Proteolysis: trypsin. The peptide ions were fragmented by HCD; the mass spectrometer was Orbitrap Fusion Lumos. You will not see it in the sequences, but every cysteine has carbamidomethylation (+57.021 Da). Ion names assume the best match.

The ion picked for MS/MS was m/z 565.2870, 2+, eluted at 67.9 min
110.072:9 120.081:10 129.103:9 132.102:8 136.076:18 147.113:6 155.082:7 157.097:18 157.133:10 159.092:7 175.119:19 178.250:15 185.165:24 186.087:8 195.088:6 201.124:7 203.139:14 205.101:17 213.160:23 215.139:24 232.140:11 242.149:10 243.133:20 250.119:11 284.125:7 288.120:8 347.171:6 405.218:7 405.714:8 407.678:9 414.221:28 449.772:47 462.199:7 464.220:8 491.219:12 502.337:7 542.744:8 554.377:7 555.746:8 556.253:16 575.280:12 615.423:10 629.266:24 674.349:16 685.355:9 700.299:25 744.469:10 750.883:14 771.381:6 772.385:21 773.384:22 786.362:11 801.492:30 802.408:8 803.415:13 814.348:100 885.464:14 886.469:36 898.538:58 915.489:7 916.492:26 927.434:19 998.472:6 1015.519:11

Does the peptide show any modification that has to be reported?
Modifications to report: none.

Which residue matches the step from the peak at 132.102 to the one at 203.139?
A difference of 71.037 is observed; it matches alanine (A), residue mass 71.037.

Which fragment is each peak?
y1 +L 132.102, y2 +A 203.139, b6 629.266, b8 +AN 814.348, b8++ 407.678, b9 +L 927.434, b9++ 464.220, b10 +A 998.472, Imm-H 110.072, Imm-F 120.081

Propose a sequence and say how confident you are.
{"THGDFAANLAL": "99%"}

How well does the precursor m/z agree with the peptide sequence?
The mass error is +2.7 ppm, as the calculated m/z is 565.2855.

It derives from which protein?
Arginine--tRNA ligase (argS, Q2RFU7), residues 45 to 55 (shared; other genes: 1).

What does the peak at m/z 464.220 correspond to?
You are looking at b9++ at m/z 464.220, which corresponds to the first 9 residues (THGDFAANL), charge 2+.